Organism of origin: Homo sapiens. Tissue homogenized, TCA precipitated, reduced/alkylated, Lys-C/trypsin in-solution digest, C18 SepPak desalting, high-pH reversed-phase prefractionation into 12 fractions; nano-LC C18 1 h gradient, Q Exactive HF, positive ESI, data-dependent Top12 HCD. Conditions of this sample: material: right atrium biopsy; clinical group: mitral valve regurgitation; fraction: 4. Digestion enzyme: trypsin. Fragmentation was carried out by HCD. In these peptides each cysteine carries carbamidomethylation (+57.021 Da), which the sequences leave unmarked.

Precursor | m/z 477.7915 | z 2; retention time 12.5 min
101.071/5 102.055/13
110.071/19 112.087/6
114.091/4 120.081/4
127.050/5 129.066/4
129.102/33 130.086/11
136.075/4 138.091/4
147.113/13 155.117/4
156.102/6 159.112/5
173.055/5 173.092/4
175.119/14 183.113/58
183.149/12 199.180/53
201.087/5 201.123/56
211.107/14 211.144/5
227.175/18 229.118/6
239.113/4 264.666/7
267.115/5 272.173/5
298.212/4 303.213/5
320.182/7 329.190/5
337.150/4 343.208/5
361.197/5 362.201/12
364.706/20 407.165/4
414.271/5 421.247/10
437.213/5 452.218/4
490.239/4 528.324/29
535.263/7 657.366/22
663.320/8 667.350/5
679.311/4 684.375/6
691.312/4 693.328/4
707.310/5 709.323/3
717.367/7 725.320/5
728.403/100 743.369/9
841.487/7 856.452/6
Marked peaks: 175.119 [y1 +R], 272.173 [y2 +P], 343.208 [y3 +A], 528.324 [y5 +GK], 264.666 [y5^2], 657.366 [y6 +E], 329.190 [y6^2], 728.403 [y7 +A], 364.706 [y7^2], 841.487 [y8 +I], 421.247 [y8^2], 227.175 [b2 +LI], 298.212 [b3 +A], 320.182 [y6-H2O^2], 199.180 [a2], 173.092 [internal AE-CO], 201.087 [internal AE], 102.055 [E immonium], 112.087 [R-NH3 immonium]
Putative peptide: LIAEGKAPR
Estimated confidence: 99%
Runners-up: none found
Mods: none
Calculated monoisotopic mass: 953.5658 Da
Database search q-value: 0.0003
Species: Homo sapiens
Neutral mass: 953.568 Da
Stretches of unproven order: G5-K6